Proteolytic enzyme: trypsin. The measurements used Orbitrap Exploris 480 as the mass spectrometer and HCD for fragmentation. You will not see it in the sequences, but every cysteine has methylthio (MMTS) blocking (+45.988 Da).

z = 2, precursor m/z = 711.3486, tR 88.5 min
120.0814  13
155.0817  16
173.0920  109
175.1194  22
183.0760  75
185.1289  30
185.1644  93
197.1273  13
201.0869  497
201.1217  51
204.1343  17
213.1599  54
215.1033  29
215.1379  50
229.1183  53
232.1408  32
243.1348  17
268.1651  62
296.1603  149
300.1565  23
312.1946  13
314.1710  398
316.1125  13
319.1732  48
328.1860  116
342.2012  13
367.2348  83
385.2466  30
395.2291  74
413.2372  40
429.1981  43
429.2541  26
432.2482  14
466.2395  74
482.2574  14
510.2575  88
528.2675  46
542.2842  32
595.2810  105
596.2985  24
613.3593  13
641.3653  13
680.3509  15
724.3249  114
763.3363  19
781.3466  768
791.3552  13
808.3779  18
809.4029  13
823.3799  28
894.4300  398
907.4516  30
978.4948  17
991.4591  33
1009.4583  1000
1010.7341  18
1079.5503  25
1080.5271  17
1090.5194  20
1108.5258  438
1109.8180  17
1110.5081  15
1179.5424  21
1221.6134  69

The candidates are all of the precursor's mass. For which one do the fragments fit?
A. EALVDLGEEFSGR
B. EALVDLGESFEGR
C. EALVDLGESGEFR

Which one? A, EALVDLGEEFSGR. b and y ions with a match: 15 for A, 13 for B and 12 for C.

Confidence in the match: 99%
Fragment matches: 120.08 -> Imm-F, 173.09 -> a2, 175.12 -> y1, 183.08 -> b2-18, 185.13 -> internal-AL, 185.16 -> internal-LV-28, 201.09 -> b2, 213.16 -> internal-LV, 215.10 -> internal-VD, 232.14 -> y2, 296.16 -> b3-18, 300.16 -> internal-LGE, 314.17 -> b3, 316.11 -> internal-GEE, 319.17 -> y3, 328.19 -> internal-LVD, 385.25 -> a4, 395.23 -> b4-18, 413.24 -> b4, 429.20 -> internal-LGEE, 466.24 -> y4, 510.26 -> b5-18, 528.27 -> b5, 595.28 -> y5, 724.32 -> y6, 763.34 -> y7-18, 781.35 -> y7, 809.40 -> b8-18, 894.43 -> y8, 991.46 -> y9-18, 1009.46 -> y9, 1090.52 -> y10-18, 1108.53 -> y10, 1221.61 -> y11
Probable second peptide in the scan: DLLTAVESYPNAK (2+), giving 229.12 -> b2, 342.20 -> b3, 613.36 -> b6, 808.38 -> y7, 907.45 -> y8, 978.49 -> y9